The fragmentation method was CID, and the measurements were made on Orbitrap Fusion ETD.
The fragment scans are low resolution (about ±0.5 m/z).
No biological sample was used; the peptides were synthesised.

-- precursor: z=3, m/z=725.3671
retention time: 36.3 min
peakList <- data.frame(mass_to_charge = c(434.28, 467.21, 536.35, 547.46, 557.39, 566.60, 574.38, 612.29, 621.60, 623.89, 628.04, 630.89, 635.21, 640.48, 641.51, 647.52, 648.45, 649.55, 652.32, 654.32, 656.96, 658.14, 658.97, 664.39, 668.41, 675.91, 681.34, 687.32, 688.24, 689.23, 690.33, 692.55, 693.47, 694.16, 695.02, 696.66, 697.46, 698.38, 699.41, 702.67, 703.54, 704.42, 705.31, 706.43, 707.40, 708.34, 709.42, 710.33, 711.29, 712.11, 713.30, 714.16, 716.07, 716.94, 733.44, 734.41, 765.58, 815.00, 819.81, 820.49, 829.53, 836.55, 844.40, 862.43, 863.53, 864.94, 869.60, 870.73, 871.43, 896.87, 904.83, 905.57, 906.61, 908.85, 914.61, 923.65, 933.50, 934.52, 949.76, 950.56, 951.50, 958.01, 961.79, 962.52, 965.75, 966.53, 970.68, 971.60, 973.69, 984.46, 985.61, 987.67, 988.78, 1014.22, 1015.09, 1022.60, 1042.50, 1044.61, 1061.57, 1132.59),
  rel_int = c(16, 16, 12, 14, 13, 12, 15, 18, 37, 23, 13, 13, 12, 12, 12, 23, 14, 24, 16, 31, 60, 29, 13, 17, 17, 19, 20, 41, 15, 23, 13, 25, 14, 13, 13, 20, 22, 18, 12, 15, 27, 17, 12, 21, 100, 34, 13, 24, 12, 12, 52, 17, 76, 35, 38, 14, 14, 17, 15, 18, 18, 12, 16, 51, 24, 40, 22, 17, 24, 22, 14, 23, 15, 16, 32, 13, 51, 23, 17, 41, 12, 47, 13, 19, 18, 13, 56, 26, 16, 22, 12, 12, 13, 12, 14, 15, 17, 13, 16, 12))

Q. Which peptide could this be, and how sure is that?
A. SFMAVKSYQAQAEGEISLSK [high, 99%]

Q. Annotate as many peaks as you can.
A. y4 (434.28) | y5 (547.46) | y7 (733.44) | y8 (862.43) | y9 (933.50) | y10 (1061.57) | y11 (1132.59) | y12++ (630.89) | y16++ (869.60) | y18++ (970.68) | b5 (536.35) | b6 (664.39) | b9 (1042.50) | b10++ (557.39) | b11++ (621.60) | b12++ (656.96) | b17++ or b8 (914.61) | y7 13C (734.41) | y8 13C (863.53) | y9 13C (934.52)

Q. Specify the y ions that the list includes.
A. y4, y5, y7, y8, y9, y10, y11, y12, y16 and y18.